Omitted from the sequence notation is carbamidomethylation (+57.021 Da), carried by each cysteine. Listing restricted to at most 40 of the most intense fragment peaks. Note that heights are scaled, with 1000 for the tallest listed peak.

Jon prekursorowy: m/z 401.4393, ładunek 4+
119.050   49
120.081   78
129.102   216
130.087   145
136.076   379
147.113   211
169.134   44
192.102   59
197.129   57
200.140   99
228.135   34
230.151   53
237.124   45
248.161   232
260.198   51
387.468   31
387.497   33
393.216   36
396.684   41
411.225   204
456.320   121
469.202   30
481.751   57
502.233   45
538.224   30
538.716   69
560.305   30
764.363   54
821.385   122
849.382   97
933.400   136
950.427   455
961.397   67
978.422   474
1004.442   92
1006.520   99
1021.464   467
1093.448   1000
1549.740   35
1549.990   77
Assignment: NLLDGLQGEDVYTK and a calcium ion in place of two protons (+37.947 Da), position not fixed by the fragments - high
Precursor neutral mass: 1601.728 Da
Peak assignments: 147.113 (y1), 248.161 (y2), 411.225 (y3), 228.135 (b2), 849.382 (b8), 978.422 (b9), 1093.448 (b10), 129.102 (y1-H2O), 130.087 (y1-NH3), 230.151 (y2-H2O), 393.216 (y3-H2O), 961.397 (b9-NH3), 200.140 (a2), 821.385 (a8), 950.427 (a9), 136.076 (immonium Y)

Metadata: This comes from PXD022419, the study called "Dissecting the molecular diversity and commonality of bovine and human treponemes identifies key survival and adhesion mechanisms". Recorded for this sample: organism: Treponema phagedenis; material: cell pellet. Digestion of the proteins employed trypsin. Instrument = Q Exactive.